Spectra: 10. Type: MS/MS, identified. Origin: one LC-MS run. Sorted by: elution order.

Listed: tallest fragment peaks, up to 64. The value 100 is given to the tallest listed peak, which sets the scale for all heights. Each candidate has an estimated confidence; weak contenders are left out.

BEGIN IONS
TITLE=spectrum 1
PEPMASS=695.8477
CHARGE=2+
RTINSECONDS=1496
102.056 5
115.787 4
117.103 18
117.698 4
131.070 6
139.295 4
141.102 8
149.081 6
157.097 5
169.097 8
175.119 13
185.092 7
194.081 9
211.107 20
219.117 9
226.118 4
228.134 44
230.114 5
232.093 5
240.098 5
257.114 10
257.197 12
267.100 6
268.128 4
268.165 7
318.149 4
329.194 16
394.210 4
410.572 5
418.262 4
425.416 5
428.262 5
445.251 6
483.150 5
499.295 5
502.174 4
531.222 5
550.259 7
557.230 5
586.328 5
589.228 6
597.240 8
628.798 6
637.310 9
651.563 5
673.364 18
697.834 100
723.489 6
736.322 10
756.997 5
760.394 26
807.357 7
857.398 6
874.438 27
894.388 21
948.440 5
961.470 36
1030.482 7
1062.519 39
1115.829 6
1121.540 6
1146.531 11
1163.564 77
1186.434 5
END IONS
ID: VQTTSNSSSAVGPR 0.99
Peaks accounted for:
mz,ion
175.119,y1 +R
329.194,y3 +GP
428.262,y4 +V
499.295,y5 +A
586.328,y6 +S
673.364,y7 +S
760.394,y8 +S
874.438,y9 +N
961.470,y10 +S
1163.564,y12 +TT
228.134,b2 +VQ
1146.531,y12-NH3
637.310,y13-H2O(2+)
211.107,b2-NH3
157.097,VG internal
230.114,QT internal

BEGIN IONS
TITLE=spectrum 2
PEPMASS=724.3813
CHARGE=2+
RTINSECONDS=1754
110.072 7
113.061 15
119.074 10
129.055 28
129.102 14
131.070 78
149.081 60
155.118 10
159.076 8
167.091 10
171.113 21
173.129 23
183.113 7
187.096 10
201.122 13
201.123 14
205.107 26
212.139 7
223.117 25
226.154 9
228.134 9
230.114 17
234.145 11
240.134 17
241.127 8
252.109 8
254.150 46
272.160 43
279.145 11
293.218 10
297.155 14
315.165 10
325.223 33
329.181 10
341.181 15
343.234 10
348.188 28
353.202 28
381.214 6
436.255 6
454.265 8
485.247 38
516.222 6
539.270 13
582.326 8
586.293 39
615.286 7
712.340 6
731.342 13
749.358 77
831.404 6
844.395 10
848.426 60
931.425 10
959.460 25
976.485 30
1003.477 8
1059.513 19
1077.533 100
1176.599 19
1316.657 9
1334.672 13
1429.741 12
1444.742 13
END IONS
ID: IGTVTQVYTHNSK 0.99
Peaks accounted for:
mz,ion
234.145,y2 +SK
348.188,y3 +N
485.247,y4 +H
586.293,y5 +T
749.358,y6 +Y
848.426,y7 +V
976.485,y8 +Q
1077.533,y9 +T
539.270,y9(2+)
1176.599,y10 +V
1334.672,y12 +GT
171.113,b2 +IG
272.160,b3 +T
129.102,y1-H2O
731.342,y6-H2O
831.404,y7-NH3
959.460,y8-NH3
1059.513,y9-H2O
1316.657,y12-H2O
254.150,b3-H2O
454.265,b5-H2O
582.326,b6-H2O
159.076,GT internal
173.129,TV-CO internal
183.113,TV-H2O internal
201.123,TV internal
228.134,QV internal
230.114,TQ internal
252.109,HN internal
329.181,VTQ internal
516.222,YTHN internal
110.072,imm(H)

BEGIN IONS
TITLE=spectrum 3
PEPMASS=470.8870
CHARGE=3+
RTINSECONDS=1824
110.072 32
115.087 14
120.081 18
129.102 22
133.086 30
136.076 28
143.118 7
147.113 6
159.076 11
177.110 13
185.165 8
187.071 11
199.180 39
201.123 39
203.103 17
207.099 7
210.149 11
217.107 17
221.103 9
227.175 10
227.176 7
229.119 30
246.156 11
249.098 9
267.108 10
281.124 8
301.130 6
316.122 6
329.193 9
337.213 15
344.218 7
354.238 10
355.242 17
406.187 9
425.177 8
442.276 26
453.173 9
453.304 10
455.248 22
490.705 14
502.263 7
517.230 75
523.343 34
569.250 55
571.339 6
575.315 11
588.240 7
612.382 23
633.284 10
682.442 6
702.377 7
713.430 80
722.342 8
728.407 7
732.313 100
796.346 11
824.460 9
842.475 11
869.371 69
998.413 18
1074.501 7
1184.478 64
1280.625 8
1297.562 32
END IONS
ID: ILGEEHYYC[+57.0215]AR 0.99
Peaks accounted for:
mz,ion
246.156,y2 +AR
406.187,y3 +C[+57.0215]
569.250,y4 +Y
732.313,y5 +Y
869.371,y6 +H
998.413,y7 +E
1184.478,y9 +GE
1297.562,y10 +L
227.175,b2 +IL
490.705,y7-H2O(2+)
199.180,a2
453.173,GEEH internal
110.072,imm(H)
136.076,imm(Y)

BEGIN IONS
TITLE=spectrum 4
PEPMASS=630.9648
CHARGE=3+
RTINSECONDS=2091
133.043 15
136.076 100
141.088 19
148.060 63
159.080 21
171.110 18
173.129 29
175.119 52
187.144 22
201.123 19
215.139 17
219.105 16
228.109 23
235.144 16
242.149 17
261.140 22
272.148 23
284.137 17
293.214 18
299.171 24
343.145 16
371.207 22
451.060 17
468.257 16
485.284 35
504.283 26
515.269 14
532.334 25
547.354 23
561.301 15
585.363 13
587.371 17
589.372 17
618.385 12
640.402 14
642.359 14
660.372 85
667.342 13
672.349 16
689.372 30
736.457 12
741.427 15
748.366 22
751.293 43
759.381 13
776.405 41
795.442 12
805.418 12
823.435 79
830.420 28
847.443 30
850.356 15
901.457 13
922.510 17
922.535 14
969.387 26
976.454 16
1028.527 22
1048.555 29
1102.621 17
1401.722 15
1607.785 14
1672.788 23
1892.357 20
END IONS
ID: KFLDGVYVSDKGTM[+15.9949]DAE 0.90
Peaks accounted for:
mz,ion
148.060,y1 +E
969.387,y9
504.283,b4
561.301,b5 +G
660.372,b6 +V
823.435,b7 +Y
922.510,b8 +V
1672.788,b15
272.148,b5-H2O(2+)
642.359,b6-H2O
805.418,b7-H2O
795.442,a7
136.076,imm(Y)

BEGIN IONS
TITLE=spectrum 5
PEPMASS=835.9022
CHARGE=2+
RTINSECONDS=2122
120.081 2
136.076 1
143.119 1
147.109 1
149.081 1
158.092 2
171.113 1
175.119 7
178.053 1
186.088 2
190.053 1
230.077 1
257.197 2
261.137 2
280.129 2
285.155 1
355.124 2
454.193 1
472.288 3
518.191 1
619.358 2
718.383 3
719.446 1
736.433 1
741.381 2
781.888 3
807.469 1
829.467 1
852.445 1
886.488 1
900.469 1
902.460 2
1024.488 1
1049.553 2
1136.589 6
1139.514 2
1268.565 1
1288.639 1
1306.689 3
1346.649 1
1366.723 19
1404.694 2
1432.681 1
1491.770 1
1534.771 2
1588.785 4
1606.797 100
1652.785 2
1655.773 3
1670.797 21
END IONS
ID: [+42.0106]-M[+15.9949]DNVSYQRFPTVR 0.99
Peaks accounted for:
mz,ion
175.119,y1 +R
472.288,y4 +PTV
619.358,y5 +F
1366.723,y11
741.381,y12(2+) +D
190.053,b1 +[+42.0106]-M[+15.9949]
518.191,b4 +DNV
158.092,y1-NH3
886.488,y7-NH3
1049.553,y8-NH3
1136.589,y9-NH3
355.124,b3-CH4SO
454.193,b4-CH4SO
1432.681,b12-CH4SO
1670.797,precursor
120.081,imm(F)
136.076,imm(Y)
Another precursor seems to contribute: ASQLEDGDIIC[+57.0215]YQR (2+, m/z 834.39): y6 852.445, y8 1024.488, y9 1139.514, y10 1268.565

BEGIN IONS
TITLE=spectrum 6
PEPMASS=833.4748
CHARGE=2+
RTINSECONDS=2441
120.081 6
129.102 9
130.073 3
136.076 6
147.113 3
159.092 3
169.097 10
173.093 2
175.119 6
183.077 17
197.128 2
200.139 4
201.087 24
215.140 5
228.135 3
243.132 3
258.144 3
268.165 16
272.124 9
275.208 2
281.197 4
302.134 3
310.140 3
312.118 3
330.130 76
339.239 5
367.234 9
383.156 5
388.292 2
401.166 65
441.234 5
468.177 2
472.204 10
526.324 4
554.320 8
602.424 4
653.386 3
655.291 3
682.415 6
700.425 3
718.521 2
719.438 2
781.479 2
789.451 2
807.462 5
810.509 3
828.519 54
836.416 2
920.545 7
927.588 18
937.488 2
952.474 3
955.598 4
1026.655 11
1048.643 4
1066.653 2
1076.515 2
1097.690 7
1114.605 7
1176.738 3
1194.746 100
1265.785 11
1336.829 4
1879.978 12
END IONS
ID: [+42.0106]-SAEAAPAVVPETLLKK 0.99
Peaks accounted for:
mz,ion
147.113,y1 +K
275.208,y2 +K
388.292,y3 +L
602.424,y5 +TL
828.519,y7 +PE
927.588,y8 +V
1026.655,y9 +V
1097.690,y10 +A
1194.746,y11 +P
1265.785,y12 +A
1336.829,y13 +A
201.087,b2 +[+42.0106]-SA
330.130,b3 +E
401.166,b4 +A
472.204,b5 +A
129.102,y1-H2O
810.509,y7-H2O
1176.738,y11-H2O
183.077,b2-H2O
312.118,b3-H2O
383.156,b4-H2O
173.093,a2
302.134,a3
169.097,AP internal
197.128,VP internal
215.140,TL internal
268.165,PAV internal
272.124,AEA internal
367.234,PAVV internal
441.234,PETL internal
554.320,PETLL internal
682.415,PETLLK internal

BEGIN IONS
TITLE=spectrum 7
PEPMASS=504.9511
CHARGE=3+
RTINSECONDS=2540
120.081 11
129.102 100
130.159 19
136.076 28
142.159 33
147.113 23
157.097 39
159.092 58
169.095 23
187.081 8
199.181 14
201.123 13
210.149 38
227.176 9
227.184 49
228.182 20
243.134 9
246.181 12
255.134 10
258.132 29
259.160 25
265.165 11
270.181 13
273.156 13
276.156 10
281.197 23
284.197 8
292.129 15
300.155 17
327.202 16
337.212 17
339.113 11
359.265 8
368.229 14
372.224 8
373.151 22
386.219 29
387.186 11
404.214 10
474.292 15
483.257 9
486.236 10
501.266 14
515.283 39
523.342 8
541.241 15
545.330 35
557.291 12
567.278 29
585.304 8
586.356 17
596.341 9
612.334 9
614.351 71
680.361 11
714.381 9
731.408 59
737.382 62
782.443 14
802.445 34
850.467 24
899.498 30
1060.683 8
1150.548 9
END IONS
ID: SGKIEVPAWADLVK 0.99
Peaks accounted for:
mz,ion
147.113,y1 +K
246.181,y2 +V
359.265,y3 +L
474.292,y4 +D
545.330,y5 +A
731.408,y6 +W
802.445,y7 +A
899.498,y8 +P
273.156,b3 +SGK
515.283,b5 +IE
614.351,b6 +V
782.443,b8 +PA
129.102,y1-H2O
714.381,y6-NH3
612.334,y11-NH3(2+)
368.229,b4-H2O
596.341,b6-H2O
586.356,a6
300.155,ADL internal
373.151,WAD internal
486.236,WADL internal
541.241,PAWAD internal
159.092,imm(W)

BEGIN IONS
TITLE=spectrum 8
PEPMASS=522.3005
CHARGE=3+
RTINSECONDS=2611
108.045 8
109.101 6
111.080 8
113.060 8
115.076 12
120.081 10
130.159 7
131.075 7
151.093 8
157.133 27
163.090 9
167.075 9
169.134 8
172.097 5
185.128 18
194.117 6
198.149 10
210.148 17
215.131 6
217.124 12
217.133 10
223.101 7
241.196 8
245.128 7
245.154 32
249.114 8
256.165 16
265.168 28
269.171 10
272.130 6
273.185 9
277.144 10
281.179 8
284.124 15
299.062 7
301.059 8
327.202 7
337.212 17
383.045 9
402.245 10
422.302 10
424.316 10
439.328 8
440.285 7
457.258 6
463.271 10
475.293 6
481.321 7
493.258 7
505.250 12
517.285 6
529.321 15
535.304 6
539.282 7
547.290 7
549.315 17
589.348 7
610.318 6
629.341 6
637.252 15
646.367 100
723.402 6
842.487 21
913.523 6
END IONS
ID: AIALAPDAPVPFLNR 0.99
Peaks accounted for:
mz,ion
402.245,y3 +LNR
549.315,y4 +F
646.367,y5 +P
842.487,y7 +PV
913.523,y8 +A
185.128,b2 +AI
256.165,b3 +A
440.285,b5 +LA
723.402,b8 +PDA
629.341,y5-NH3
157.133,a2
284.124,APD internal
120.081,imm(F)

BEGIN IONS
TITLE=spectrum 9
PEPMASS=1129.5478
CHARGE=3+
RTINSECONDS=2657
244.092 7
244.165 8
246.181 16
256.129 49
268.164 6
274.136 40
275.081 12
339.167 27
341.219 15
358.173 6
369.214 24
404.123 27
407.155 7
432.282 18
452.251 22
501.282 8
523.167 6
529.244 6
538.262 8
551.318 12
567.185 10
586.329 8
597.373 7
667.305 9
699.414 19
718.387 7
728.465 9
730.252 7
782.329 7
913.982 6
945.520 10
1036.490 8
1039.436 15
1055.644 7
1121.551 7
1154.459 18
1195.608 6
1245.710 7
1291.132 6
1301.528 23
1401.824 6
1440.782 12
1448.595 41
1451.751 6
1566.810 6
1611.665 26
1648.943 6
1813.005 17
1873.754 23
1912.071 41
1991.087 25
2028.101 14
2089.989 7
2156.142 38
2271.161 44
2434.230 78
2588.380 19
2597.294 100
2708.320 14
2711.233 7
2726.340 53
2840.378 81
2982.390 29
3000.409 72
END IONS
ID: TATLC[+57.0215]NEYYDEDVYTFRPLQFNTLSVVK 0.99
Peaks accounted for:
mz,ion
246.181,y2 +VK
432.282,y4 +SV
1245.710,y11
1401.824,y12 +R
1813.005,y15 +YTF
1912.071,y16 +V
2156.142,y18 +ED
2271.161,y19 +D
2434.230,y20 +Y
2597.294,y21 +Y
2726.340,y22 +E
2840.378,y23 +N
3000.409,y24 +C[+57.0215]
274.136,b3 +TAT
2708.320,y22-H2O
2982.390,y24-H2O
256.129,b3-H2O
369.214,b4-H2O
529.244,b5-H2O
244.092,NE internal
275.081,C[+57.0215]N internal
404.123,C[+57.0215]NE internal
407.155,NEY internal
523.167,YDED internal
567.185,C[+57.0215]NEY internal

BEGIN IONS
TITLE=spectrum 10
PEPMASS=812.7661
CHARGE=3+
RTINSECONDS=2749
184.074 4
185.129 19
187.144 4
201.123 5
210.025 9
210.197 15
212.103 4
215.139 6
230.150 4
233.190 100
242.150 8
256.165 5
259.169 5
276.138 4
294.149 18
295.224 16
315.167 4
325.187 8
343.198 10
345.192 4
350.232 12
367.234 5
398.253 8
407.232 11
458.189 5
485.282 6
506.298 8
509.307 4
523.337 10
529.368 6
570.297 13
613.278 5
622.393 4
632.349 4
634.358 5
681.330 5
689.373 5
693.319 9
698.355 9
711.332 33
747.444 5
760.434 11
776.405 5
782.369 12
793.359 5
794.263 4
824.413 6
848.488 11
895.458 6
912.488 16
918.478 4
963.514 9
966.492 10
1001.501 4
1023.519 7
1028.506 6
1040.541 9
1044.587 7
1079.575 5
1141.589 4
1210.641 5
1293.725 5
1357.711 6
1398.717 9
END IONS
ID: AIAPGVLDNDIFGLQTLQYIM[+15.9949]K 0.99
Peaks accounted for:
mz,ion
294.149,y2 +M[+15.9949]K
407.232,y3 +I
570.297,y4 +Y
698.355,y5 +Q
912.488,y7 +TL
1040.541,y8 +Q
1210.641,y10 +GL
1357.711,y11 +F
185.129,b2 +AI
256.165,b3 +A
509.307,b6 +PGV
622.393,b7 +L
966.492,b10 +DND
1079.575,b11 +I
230.150,y2-CH4SO
276.138,y2-H2O
506.298,y4-CH4SO
634.358,y5-CH4SO
681.330,y5-NH3
747.444,y6-CH4SO
848.488,y7-CH4SO
895.458,y7-NH3
1023.519,y8-NH3
1293.725,y11-CH4SO
325.187,APGV internal
343.198,LQT internal
367.234,PGVL internal
458.189,LDND internal

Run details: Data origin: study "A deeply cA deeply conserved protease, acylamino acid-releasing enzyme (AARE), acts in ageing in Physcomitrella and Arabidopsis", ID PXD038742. The study examines the role of acylamino acid-releasing enzymes (AARE), proteases acting on oxidized proteins, in plant ageing in the moss Physcomitrella and in Arabidopsis. Proteomics here covers immunoprecipitations of Citrine-tagged PpAARE isoforms from Physcomitrella protonema to identify the tagged protein and its interaction partners, including other AARE isoforms. Protonema extracts; anti-GFP (GFP-Trap) immunoprecipitation of Citrine-tagged AARE; SDS-PAGE band excision or on-bead trypsin digestion, C18 StageTips; nanoLC-MS/MS on Orbitrap Q Exactive Plus; Mascot and MaxQuant label-free quantification. Conditions of this sample: organism: Physcomitrella patens. The protease here was trypsin.